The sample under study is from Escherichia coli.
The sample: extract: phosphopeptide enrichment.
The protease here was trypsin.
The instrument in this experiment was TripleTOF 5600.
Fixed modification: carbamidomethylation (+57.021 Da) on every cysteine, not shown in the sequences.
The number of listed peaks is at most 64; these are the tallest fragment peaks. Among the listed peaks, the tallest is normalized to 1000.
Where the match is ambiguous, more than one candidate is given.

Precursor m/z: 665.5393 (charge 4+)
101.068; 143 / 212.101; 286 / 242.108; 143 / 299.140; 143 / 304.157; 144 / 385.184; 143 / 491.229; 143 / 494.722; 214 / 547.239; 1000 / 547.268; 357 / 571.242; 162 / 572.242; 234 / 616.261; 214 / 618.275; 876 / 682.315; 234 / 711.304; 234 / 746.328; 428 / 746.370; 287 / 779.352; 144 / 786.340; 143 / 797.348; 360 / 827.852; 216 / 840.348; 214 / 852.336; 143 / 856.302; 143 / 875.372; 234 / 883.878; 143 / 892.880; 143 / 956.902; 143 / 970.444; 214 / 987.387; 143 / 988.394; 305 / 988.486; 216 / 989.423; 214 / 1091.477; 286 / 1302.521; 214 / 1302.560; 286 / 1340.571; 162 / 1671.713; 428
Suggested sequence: KDEPTQSSDPGSQPNSEEQAGGEER [probable, 90%]
Elemental formula: C104H163N33O49
Precursor error: +0.1 ppm
Share of listed intensity explained: 57%
Bonds covered: 9 of 24
Species: Escherichia coli
Order taken from the database: K1-S7, S8-D9, P10-Q13, P14-N15, S16-E17, G21-E23, E24-R25
Identified fragments:
mz,ion
304.157,y2
547.239,y5
618.275,y6
746.328,y7
875.372,y8
1091.477,y10
1302.560,y12
1671.713,y16
786.340,b7
988.394,b9
494.722,b9^2
892.880,b17^2
987.387,y9-NH3
827.852,y16-NH3^2
682.315,b6-NH3
1340.571,b13-NH3
883.878,b17-H2O^2
212.101,internal PN